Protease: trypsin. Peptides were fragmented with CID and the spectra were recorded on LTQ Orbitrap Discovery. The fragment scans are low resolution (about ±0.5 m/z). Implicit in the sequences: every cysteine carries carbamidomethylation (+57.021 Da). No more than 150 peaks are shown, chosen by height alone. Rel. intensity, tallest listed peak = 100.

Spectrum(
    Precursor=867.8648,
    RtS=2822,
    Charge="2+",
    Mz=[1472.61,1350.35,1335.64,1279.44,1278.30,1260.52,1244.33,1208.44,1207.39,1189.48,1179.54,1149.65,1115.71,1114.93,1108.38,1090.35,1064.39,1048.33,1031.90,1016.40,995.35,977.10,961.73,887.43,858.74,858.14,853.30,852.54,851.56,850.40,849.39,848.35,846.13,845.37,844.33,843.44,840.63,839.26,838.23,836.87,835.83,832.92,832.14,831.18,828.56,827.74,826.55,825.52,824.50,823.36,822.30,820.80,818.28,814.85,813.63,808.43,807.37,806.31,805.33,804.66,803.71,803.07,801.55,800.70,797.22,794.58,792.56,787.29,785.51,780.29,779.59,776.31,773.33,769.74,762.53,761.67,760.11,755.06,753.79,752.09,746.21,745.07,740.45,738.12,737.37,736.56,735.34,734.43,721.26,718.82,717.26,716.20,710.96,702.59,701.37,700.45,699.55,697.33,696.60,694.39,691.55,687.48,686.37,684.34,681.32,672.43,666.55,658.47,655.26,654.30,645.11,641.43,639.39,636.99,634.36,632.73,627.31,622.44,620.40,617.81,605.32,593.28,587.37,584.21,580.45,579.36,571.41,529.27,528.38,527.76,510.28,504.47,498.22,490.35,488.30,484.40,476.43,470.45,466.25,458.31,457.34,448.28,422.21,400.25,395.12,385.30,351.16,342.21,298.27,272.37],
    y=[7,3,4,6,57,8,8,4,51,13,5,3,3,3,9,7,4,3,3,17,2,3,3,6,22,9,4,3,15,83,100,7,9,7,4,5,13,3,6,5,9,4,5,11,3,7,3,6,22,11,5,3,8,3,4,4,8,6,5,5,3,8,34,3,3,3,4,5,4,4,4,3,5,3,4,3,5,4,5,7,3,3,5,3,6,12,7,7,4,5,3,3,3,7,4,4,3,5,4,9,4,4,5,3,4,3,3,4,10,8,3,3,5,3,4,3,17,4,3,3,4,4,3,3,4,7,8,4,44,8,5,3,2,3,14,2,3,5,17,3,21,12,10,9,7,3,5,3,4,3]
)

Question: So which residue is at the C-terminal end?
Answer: D (aspartate).

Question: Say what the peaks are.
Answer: 400.25 (y3); 457.34 (y4); 528.38 (y5); 627.31 (y6); 887.43 (y8); 1016.40 (y9); 1244.33 (y11); 848.35 (b7); 995.35 (b8); 1108.38 (b9); 1207.39 (b10); 1278.30 (b11); 1335.64 (b12); 1472.61 (b13); 801.55 (b14^2); 1189.48 (b10-H2O); 1260.52 (b11-H2O); 858.74 (p-H2O^2); 458.31 (y4 M+1); 529.27 (y5 M+1); 1208.44 (b10 M+1); 1279.44 (b11 M+1)

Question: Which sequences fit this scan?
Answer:
- MTEEEVEM[Oxidation]LVAGHED [0.99]